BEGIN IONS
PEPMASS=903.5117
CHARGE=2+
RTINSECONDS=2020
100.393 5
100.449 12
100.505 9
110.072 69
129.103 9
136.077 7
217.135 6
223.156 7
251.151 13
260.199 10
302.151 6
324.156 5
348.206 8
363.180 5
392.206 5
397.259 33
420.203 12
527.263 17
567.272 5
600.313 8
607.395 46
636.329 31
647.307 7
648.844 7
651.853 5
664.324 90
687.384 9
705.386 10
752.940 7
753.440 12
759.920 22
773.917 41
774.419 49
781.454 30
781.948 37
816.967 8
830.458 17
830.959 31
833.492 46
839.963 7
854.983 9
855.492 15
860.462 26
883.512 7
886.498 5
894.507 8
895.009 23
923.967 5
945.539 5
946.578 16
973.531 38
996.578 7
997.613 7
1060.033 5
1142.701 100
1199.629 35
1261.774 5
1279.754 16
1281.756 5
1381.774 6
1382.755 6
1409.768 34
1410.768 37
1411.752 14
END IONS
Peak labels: 1142.701 = y10, 664.324 = b6, 110.072 = immonium H, 774.419 = b14++ isotope, 833.492 = y7, 607.395 = y5, 773.917 = b14++, 973.531 = b9, 1410.768 = b13 isotope, 781.948 = y14++ isotope, 1199.629 = b11, 1409.768 = b13, 397.259 = y3, 636.329 = a6, 830.959 = b15++ isotope, 781.454 = y14++, 527.263 = b5, 830.458 = b15++, 946.578 = y8, 1279.754 = y11, 855.492 = y15++ isotope, 251.151 = int(LH), 420.203 = int(GPQH), 260.199 = y2, 705.386 = b13++, 854.983 = y15++, 687.384 = int(PEPLHL), 129.103 = y1-H2O, 348.206 = int(PLH), 894.507 = prec-H2O++, 600.313 = b11++, 223.156 = int(LH-CO), 648.844 = b12++, 752.940 = y13++, 217.135 = a2, 302.151 = b3, 1381.774 = a13, 363.180 = int(PQH), 324.156 = int(PEP), 945.539 = a9
Shortlist:
  PFGPQHPVLPEPLHLK | 99%
Monoisotopic mass: 1804.9988 Da
Precursor error: +5.5 ppm
Intensity explained: 82%
Residues whose order the peaks leave open: P4-Q5, P7-V8, P10-E11

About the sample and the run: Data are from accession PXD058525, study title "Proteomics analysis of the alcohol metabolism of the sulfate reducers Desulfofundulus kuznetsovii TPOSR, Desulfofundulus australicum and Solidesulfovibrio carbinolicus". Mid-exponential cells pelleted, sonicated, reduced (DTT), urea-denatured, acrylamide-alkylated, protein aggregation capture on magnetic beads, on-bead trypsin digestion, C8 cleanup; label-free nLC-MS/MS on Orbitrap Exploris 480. Sample conditions: material: cells; genotype: wild type; treatment: electron donor: methanol; dose: 20 mM; medium: sulfate basal medium with cobalt and vitamin B12; time: mid-exponential phase. The peptides result from digestion with trypsin. Mass spectrometer: Orbitrap Exploris 480. Fragmentation method: HCD.